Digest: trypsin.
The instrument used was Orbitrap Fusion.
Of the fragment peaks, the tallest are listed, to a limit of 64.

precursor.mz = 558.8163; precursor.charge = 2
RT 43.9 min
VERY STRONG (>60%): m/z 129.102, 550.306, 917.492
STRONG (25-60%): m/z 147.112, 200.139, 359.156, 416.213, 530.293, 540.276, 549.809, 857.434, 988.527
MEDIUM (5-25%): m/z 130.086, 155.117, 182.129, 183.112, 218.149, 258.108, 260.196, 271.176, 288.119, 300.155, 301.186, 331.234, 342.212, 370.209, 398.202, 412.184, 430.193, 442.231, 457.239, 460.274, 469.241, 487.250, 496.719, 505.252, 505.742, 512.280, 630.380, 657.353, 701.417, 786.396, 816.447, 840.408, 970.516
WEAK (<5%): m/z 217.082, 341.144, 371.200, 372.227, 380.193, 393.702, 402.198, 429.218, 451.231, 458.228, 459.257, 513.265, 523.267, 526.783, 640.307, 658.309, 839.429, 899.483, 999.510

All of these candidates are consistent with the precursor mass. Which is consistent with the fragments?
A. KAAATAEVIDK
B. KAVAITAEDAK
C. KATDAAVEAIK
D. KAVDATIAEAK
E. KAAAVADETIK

C; KATDAAVEAIK. The b and y ions that match come to 8 for A, 8 for B, 19 for C, 8 for D and 11 for E.

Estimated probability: 99%
Fragment matches: {"147.112": "y1", "260.196": "y2", "331.234": "y3", "460.274": "y4", "630.380": "y6", "701.417": "y7", "816.447": "y8", "917.492": "y9", "988.527": "y10", "200.139": "b2", "301.186": "b3", "416.213": "b4", "487.250": "b5", "657.353": "b7", "786.396": "b8", "393.702": "b8 2+", "857.434": "b9", "429.218": "b9 2+", "970.516": "b10", "129.102": "y1-H2O", "130.086": "y1-NH3", "899.483": "y9-H2O", "182.129": "b2-H2O", "183.112": "b2-NH3", "398.202": "b4-H2O", "469.241": "b5-H2O", "540.276": "b6-H2O", "839.429": "b9-H2O", "840.408": "b9-NH3", "459.257": "a5", "549.809": "precursor-H2O 2+", "550.306": "precursor-NH3 2+", "217.082": "internal-TD", "258.108": "internal-DAA", "288.119": "internal-ATD", "300.155": "internal-AVE", "359.156": "internal-ATDA"}